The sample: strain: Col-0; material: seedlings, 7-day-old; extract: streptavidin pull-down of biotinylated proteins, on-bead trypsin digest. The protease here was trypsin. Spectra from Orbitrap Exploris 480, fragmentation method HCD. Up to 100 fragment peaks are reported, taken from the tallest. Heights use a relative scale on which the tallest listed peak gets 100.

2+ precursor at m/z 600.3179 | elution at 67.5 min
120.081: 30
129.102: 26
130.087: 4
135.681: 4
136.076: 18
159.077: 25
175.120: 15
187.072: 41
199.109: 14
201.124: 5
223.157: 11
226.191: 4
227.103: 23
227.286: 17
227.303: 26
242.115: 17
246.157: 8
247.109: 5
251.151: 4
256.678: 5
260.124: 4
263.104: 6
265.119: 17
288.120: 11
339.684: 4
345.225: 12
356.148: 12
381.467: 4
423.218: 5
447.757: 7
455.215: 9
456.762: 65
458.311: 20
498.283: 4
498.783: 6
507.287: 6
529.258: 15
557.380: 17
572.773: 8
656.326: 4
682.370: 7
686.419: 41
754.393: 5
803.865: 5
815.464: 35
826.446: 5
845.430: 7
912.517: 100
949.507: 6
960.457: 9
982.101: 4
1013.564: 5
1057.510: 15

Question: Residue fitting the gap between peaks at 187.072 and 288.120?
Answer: Difference 101.048, in line with threonine (T) (residue mass 101.048).

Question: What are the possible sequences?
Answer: DATPEEVLVAR
Confidence: 0.99

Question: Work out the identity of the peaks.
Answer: a2 159.077, y1 175.120, b2 187.072, TP internal 199.109, PE internal 227.103, y2 246.157, a3 260.124, b3 288.120, y3 345.225, PEE internal 356.148, y8-H2O++ 447.757, PEEV internal 455.215, y8++ 456.762, y4 458.311, y9-H2O++ 498.283, y9++ 507.287, y5 557.380, y6 686.419, y7 815.464, y8 912.517, y9 1013.564

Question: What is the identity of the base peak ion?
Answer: The identity of the m/z 912.517 peak is y8: the last 8 residues (PEEVLVAR), charge 1+.

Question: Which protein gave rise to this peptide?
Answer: Phosphoglucan, water dikinase, chloroplastic (GWD3, Q6ZY51), residues 334 to 344 (other genes whose proteins hold it: 4).

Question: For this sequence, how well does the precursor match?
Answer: The m/z should be 600.3170 in theory, so the error is +1.6 ppm.